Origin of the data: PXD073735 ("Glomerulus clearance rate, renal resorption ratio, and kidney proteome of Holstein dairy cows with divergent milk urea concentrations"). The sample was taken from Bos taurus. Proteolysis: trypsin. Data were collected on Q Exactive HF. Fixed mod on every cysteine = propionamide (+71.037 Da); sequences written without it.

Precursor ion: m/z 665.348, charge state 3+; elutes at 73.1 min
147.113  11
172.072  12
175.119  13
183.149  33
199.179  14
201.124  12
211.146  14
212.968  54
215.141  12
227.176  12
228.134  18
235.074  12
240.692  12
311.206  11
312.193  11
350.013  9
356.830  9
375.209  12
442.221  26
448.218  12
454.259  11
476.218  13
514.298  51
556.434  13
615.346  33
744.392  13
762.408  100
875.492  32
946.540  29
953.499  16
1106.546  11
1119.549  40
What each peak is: {"175.12": "y_1", "183.15": "internal PL-CO", "211.15": "internal PL", "235.07": "b_2", "312.19": "internal TPL", "476.22": "b_5", "514.30": "y_4", "615.35": "y_5", "744.39": "y_6-H2O", "762.41": "y_6", "875.49": "y_7", "946.54": "y_8", "1119.55": "b_12"}
ID: SM(+15.99)AAVLAGTTEAIFTPLER (90%)
Modified residues: oxidation on M2
Molecular formula: C87H144N22O29S
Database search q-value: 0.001
Protein match: MCART1 protein (MCART1, A5PJY3)
Observed mass: 1993.022 Da
Residues the ladder does not order: S1-M2, A3-V5, L6-E11, P16-E18